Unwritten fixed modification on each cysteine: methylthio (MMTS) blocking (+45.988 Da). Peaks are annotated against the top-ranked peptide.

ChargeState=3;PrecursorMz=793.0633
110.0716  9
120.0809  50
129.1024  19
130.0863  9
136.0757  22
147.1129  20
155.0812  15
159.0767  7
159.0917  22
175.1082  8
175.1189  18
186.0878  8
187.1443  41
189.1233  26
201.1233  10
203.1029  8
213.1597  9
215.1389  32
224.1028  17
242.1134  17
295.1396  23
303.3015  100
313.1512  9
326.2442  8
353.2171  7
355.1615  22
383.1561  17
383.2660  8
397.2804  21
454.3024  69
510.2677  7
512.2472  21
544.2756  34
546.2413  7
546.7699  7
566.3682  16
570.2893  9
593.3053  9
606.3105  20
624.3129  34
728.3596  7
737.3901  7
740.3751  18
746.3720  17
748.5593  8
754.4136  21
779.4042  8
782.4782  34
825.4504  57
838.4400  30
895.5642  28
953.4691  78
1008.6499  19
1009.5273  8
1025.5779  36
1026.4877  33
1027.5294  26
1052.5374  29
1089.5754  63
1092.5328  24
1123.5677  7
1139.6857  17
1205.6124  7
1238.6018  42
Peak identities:
y1 +R 175.1189
y4 +ATY 510.2677
y5 +N 624.3129
y6 +L 737.3901
y7 +T 838.4400
y8 +D 953.4691
y9 +V 1052.5374
y10 +A 1123.5677
y11 +D 1238.6018
b6 593.3053
b7 +F 740.3751
b10 +TGQ 1026.4877
b11++ +I 570.2893
imm. H 110.0716
imm. F 120.0809
imm. Y 136.0757
Proposed sequence: GIHDGLFTGQIDAVDTLNATYR, 99%
Modifications: none
Mass error: -1.2 ppm
Explained intensity: 28%
Bond coverage: 12 of 21
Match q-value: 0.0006
Protein: Protein lin-9 homolog (Lin9, Q8C735)
Position in protein: 232-253
Protein's organism: Mus musculus
Measured neutral mass: 2376.168 Da
Order not fixed by the main ion series: G1-L6, T8-Q10, A19-Y21

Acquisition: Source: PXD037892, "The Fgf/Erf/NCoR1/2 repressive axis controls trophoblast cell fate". Origin (species): Mus musculus. The sample: strain: TSGFP trophoblast stem cell line; material: trophoblast stem cells; genotype: Tbl1x-3xFlag overexpression; treatment: PD0325901; dose: 3 µM; extract: anti-FLAG co-immunoprecipitation of nuclear extract, on-bead digest; method: Q Exactive HF. The enzyme used for digestion was trypsin. The technique used to fragment the peptides was HCD.